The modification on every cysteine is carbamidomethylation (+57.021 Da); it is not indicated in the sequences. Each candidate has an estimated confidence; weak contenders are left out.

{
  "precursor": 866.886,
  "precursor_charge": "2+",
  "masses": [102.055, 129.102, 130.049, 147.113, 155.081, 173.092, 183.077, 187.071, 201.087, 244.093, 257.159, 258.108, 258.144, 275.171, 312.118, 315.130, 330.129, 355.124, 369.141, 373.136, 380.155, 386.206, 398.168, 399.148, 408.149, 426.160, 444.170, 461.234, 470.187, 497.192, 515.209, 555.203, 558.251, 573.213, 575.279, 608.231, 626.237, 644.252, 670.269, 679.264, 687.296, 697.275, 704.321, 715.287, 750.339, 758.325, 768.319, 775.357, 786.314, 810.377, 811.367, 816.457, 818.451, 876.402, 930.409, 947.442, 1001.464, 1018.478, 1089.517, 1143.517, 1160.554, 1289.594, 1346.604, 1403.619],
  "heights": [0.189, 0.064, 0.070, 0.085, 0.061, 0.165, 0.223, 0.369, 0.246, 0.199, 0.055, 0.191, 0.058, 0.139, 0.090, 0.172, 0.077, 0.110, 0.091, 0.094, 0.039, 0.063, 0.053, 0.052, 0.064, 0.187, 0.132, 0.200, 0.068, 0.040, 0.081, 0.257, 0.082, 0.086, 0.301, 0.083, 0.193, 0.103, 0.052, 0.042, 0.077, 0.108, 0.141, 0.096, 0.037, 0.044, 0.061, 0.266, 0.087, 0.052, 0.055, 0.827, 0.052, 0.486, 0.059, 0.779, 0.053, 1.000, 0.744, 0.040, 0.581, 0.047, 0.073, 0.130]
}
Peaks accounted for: 102.055 a1+, 129.102 y1-H2O+, 147.113 y1+, 173.092 a2+, 183.077 b2-H2O+, 187.071 internal-EG, 201.087 b2+, 244.093 internal-EN, 257.159 y2-H2O+, 258.108 internal-EQ, 258.144 y2-NH3+, 275.171 y2+, 312.118 b3-H2O+, 315.130 internal-AEN, 330.129 b3+, 369.141 b4-H2O+, 373.136 internal-EGGE, 386.206 y3-H2O+, 426.160 b5-H2O+, 444.170 b5+, 461.234 y4+, 555.203 b6-H2O+, 558.251 y5-NH3+, 573.213 b6+, 575.279 y5+, 626.237 b7-H2O+, 644.252 b7+, 687.296 y6-NH3+, 697.275 b8-H2O+, 704.321 y6+, 715.287 b8+, 758.325 y7-NH3+, 768.319 b9-H2O+, 775.357 y7+, 876.402 y8+, 930.409 y9-NH3+, 947.442 y9+, 1018.478 y10+, 1089.517 y11+, 1143.517 y12-NH3+, 1160.554 y12+, 1289.594 y13+, 1346.604 y14+
Possible peptides:
- EAEGGEAAAATAENGEQK - 99%
Modifications: none
Monoisotopic mass: 1731.7548 Da
Backbone bonds with an ion: 15 of 17
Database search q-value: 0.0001
Species: Danio rerio
Precursor neutral mass: 1731.757 Da
Residues whose order the peaks leave open: E1-A2, G15-E16

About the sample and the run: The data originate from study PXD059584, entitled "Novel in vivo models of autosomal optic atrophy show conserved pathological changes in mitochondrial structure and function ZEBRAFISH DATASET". The biological source of the sample is Danio rerio. The sample: material: larval heads. Cleavage enzyme: trypsin. Note that the instrument was Q Exactive. Multiply charged fragments may be listed at their singly charged m/z, since the data were charge-deconvoluted.